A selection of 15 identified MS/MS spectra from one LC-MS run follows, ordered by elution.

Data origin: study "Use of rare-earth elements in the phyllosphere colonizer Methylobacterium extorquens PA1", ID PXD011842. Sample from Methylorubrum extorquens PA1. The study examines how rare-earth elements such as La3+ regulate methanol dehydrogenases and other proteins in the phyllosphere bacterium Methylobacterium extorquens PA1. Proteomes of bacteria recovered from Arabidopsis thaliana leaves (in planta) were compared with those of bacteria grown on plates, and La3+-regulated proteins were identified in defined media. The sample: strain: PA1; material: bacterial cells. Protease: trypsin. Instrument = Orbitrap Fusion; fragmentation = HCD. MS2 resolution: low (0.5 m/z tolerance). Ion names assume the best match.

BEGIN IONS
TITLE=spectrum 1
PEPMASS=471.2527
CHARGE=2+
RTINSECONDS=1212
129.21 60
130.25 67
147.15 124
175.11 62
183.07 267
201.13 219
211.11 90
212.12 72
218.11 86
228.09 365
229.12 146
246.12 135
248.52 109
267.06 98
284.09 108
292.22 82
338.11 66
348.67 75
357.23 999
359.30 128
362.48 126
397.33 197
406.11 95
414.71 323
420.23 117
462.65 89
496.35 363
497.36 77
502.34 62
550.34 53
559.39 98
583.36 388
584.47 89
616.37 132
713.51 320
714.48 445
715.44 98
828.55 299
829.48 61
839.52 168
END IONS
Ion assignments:
175.11: y1
246.12: y2
496.35: y4
583.36: y5
714.48: y6
828.55: y7
414.71: y7^2
228.09: b2
211.11: b2-17
292.22: y5^2 or b5^2
359.30: y3 or b3
497.36: y4 M+1
584.47: y5 M+1
715.44: y6 M+1
829.48: y7 M+1
Putative peptide: INMSHLAR, probability 0.99
Matched intensity: 43%

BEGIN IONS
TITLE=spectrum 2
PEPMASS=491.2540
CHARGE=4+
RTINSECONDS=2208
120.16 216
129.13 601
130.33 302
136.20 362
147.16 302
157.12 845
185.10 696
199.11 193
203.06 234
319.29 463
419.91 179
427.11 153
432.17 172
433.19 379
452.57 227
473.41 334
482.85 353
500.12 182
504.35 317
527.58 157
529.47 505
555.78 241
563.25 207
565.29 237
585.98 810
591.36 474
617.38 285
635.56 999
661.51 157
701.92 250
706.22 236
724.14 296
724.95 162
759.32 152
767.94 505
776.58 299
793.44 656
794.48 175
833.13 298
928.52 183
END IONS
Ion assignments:
147.16: y1
433.19: y4
504.35: y5
591.36: y6
793.44: y8
563.25: y11^2
776.58: y15^2
833.13: y16^2
555.78: y16^3
185.10: b2
129.13: y1-18
157.12: a2
617.38: b6-18 or y18^3
120.16: imm(F)
794.48: y8 M+1
Putative peptide: IALLSHSDFGQSDSASAKK, probability 0.99
Matched intensity: 43%

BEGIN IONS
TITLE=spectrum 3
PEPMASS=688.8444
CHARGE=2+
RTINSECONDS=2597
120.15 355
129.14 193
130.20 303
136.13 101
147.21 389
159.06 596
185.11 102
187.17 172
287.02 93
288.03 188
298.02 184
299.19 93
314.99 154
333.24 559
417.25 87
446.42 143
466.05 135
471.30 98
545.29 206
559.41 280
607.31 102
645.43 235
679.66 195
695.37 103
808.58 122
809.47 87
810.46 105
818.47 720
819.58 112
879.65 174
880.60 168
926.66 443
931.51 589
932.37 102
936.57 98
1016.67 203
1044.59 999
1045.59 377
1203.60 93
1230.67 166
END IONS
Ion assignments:
147.21: y1
333.24: y2
446.42: y3
559.41: y4
545.29: b5
818.47: b8
931.51: b9
1044.59: b10
1230.67: b11
129.14: y1-18
130.20: y1-17
1016.67: y9-18 or a10
159.06: imm(W)
819.58: b8 M+1
932.37: b9 M+1
1045.59: b10 M+1
Putative peptide: ARDSDTGDLLWK, probability 0.90
Matched intensity: 62%

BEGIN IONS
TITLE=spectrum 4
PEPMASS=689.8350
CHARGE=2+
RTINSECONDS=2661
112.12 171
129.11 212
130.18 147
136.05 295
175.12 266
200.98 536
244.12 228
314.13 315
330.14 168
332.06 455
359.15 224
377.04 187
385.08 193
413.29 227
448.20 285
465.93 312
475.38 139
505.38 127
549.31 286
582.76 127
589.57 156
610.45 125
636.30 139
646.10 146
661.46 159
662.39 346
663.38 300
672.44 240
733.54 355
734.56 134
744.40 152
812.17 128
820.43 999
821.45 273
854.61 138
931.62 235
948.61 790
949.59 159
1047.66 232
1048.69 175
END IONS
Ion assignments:
175.12: y1
448.20: y4
549.31: y5
662.39: y6
733.54: y7
820.43: y8
948.61: y9
1047.66: y10
200.98: b2
931.62: b9
465.93: y9-18^2
314.13: b3-18
413.29: b4-18
332.06: b3 or y6^2
734.56: y7 M+1
821.45: y8 M+1
949.59: y9 M+1
1048.69: y10 M+1
Putative peptide: EAMVQSALTSADR, probability 0.99
Matched intensity: 62%

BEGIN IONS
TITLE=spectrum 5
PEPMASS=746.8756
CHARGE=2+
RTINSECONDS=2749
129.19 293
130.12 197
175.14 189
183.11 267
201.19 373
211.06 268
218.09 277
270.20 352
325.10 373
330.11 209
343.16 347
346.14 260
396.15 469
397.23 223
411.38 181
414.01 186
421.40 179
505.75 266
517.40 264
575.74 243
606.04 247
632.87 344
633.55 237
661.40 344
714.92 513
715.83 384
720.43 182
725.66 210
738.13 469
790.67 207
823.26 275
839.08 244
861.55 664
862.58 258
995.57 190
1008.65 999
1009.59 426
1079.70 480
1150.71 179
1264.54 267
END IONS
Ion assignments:
218.09: y2
346.14: y3
661.40: y5
790.67: y6
861.55: y7
1008.65: y8
1079.70: y9
1150.71: y10
575.74: y10^2
1264.54: y11
632.87: y11^2
343.16: b3
414.01: b4
129.19: y1-18
211.06: b2-18
325.10: b3-18
201.19: a2
396.15: b4-18 or y6^2
738.13: precursor-18^2
862.58: y7 M+1
1009.59: y8 M+1
Putative peptide: EVNAAFAEEWKAK, probability 0.99
Matched intensity: 62%

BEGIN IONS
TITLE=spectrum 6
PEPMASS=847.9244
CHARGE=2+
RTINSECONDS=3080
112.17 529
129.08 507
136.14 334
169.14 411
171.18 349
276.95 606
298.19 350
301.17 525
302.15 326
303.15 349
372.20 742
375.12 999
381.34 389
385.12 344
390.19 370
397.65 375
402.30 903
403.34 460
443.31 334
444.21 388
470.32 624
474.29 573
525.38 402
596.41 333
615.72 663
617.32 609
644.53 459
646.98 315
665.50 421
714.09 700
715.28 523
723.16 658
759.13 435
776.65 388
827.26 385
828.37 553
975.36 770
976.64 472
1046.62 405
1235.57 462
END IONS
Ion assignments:
301.17: y3
402.30: y4
276.95: b2
390.19: b3
129.08: y1-18
372.20: b3-18
136.14: imm(Y)
Putative peptide: EM[Oxidation]IAYGSNVVGGVTPGK, probability 0.90
Matched intensity: 20%

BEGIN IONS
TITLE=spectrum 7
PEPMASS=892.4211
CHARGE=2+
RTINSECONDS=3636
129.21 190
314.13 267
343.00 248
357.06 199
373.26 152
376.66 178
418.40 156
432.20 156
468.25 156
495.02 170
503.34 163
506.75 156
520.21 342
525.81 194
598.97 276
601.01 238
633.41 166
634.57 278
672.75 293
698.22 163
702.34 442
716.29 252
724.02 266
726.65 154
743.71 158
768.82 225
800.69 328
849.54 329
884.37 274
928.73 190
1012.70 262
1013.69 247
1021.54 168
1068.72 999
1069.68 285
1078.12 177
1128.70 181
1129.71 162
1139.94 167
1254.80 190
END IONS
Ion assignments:
432.20: y4
1068.72: y10
1254.80: y12
716.29: b7
314.13: b3-18
698.22: b7-18
1069.68: y10 M+1
Putative peptide: TDDPTDAPSPELLEAGR, probability 0.90
Matched intensity: 24%

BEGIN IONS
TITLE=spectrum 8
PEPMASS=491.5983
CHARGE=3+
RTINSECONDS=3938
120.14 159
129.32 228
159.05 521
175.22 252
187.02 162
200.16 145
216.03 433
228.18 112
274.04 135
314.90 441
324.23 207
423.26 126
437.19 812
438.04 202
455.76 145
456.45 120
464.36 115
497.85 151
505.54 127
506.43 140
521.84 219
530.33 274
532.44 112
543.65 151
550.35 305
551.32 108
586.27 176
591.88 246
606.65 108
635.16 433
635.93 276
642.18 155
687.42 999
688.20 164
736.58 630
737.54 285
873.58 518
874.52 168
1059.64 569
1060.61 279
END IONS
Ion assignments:
175.22: y1
274.04: y2
550.35: y4
736.58: y5
873.58: y6
1059.64: y7
530.33: y7^2
687.42: y10^2
187.02: b2
532.44: y4-18
437.19: y3 or y6^2
159.05: imm(W)
551.32: y4 M+1
874.52: y6 M+1
1060.61: y7 M+1
Putative peptide: VSQVWHWIYVR, probability 0.99
Matched intensity: 54%

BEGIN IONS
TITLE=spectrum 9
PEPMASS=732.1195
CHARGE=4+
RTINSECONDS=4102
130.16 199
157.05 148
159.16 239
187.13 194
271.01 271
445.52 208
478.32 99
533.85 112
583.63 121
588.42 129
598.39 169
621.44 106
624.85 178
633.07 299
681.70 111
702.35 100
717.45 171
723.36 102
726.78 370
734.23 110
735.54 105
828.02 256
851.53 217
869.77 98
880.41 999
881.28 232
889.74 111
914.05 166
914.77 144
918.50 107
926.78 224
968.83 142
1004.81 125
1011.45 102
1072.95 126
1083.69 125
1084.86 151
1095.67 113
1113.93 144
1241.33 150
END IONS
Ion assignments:
726.78: y6
445.52: y7^2
1113.93: y18^2
914.05: y23^3
130.16: y1-17
851.53: b21^3 or y21^3
880.41: b15^2 or y22^3
889.74: b22^3 or y7
159.16: imm(W)
Putative peptide: WTSAPRPQLTDDLYNYDYRVPNLK, probability 0.90
Matched intensity: 36%

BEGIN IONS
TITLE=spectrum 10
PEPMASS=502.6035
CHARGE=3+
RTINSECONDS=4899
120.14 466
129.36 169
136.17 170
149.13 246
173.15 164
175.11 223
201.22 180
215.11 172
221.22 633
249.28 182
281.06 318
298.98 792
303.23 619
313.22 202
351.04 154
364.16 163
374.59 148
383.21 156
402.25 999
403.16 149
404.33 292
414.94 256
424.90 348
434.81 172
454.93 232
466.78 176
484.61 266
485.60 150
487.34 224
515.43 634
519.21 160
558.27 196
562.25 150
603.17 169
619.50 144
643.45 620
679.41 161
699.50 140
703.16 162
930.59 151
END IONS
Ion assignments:
175.11: y1
303.23: y3
402.25: y4
515.43: y5
643.45: y6
930.59: y9
703.16: y13^2
364.16: b3
558.27: b5-18
487.34: b9-18^2
221.22: a2
120.14: imm(F)
403.16: y4 M+1
Putative peptide: TFDVLSEAQLVAGR, probability 0.99
Matched intensity: 47%

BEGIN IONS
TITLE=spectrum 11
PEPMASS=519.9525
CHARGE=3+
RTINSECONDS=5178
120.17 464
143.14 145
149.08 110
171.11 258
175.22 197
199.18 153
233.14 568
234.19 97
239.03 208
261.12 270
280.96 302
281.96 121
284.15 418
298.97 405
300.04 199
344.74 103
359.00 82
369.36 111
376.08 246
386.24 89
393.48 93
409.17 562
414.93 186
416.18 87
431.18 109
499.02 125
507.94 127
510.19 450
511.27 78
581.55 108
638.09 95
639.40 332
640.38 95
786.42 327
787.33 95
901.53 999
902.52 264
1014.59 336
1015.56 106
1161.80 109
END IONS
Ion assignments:
175.22: y1
409.17: y3
510.19: y4
639.40: y5
786.42: y6
901.53: y7
1014.59: y8
507.94: y8^2
1161.80: y9
581.55: y9^2
638.09: y10^2
171.11: b2
284.15: b3
199.18: b4^2
499.02: y8-18^2
143.14: a2
369.36: a4
120.17: imm(F)
511.27: y4 M+1
640.38: y5 M+1
787.33: y6 M+1
902.52: y7 M+1
1015.56: y8 M+1
Putative peptide: IGLLFIDFETPHR, probability 0.99
Matched intensity: 65%

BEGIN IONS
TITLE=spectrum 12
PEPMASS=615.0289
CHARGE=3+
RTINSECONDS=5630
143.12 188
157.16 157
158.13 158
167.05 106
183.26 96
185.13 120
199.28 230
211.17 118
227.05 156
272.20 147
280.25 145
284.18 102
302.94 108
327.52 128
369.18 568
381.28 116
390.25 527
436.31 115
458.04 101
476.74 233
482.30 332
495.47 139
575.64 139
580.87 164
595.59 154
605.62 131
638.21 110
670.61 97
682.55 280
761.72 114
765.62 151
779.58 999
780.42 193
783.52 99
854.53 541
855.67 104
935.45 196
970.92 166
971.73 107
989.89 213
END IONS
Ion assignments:
272.20: y2
369.18: y3
185.13: y3^2
482.30: y4
682.55: y6
779.58: y7
390.25: y7^2
495.47: y9^2
227.05: b2
284.18: b3
783.52: b8
854.53: b9
476.74: b10^2
157.16: y1-18
158.13: y1-17
199.28: a2 or b4^2
595.59: y5 or y11^2
855.67: b9 M+1
Putative peptide: ILGIEGAEAPLPSLLPPR, probability 0.99
Matched intensity: 63%

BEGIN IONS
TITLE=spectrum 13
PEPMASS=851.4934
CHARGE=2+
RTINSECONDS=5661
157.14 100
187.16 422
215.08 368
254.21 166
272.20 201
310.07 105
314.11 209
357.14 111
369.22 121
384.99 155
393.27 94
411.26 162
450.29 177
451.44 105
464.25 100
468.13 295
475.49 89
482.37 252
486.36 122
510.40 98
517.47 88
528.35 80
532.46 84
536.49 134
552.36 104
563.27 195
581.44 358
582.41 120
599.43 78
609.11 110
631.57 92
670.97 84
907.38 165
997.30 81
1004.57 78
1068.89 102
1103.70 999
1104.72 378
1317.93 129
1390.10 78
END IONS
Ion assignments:
517.47: y5
907.38: y8
1103.70: y10
552.36: y10^2
609.11: y11^2
1317.93: y12
215.08: b2
314.11: b3
384.99: b4
486.36: b5
599.43: b6
468.13: b5-18
581.44: b6-18
187.16: a2
357.14: a4
582.41: b6-18 M+1
1104.72: y10 M+1
Putative peptide: TLVATLPVYLNALEGK, probability 0.99
Matched intensity: 60%

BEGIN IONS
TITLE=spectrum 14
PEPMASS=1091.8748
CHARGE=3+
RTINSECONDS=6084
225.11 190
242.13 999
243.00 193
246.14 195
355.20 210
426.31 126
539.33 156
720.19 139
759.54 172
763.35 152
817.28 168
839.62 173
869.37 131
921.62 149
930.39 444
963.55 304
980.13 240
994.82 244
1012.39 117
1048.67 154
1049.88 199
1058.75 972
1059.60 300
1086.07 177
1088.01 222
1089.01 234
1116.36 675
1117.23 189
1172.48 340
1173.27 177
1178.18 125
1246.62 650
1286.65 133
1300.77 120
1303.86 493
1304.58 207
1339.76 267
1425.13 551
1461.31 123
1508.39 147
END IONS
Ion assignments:
246.14: y2
963.55: y8
759.54: y14^2
817.28: y15^2
994.82: y18^2
1058.75: y20^2
1116.36: y21^2
1172.48: y22^2
1303.86: y24^2
1425.13: y27^2
242.13: b2
355.20: b3
426.31: b4
1286.65: b13
225.11: b2-17
930.39: b9 or y17^2
1086.07: precursor-18^3
Putative peptide: IQIAGNADFLDGAEPEDAALALDGLDRFEAR, probability 0.90
Matched intensity: 58%

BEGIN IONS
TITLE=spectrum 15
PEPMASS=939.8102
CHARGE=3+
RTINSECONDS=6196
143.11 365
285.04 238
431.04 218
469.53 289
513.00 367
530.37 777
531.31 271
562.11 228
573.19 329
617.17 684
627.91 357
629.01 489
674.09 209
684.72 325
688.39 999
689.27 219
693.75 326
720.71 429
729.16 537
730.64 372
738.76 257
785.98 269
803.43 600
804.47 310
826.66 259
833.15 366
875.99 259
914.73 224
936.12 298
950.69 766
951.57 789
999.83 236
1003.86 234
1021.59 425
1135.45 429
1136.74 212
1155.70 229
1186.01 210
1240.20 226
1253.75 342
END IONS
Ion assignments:
530.37: y4
617.17: y5
688.39: y6
803.43: y7
950.69: y8
1021.59: y9
1135.45: y10
285.04: b3
627.91: b12^2
693.75: b13^2
729.16: b14^2
833.15: b16-18^2
143.11: a2
469.53: b5 or b9-18^2
531.31: y4 M+1
689.27: y6 M+1
804.47: y7 M+1
Putative peptide: GINLAQDDKVISMAILNAFDASPEER, probability 0.90
Matched intensity: 53%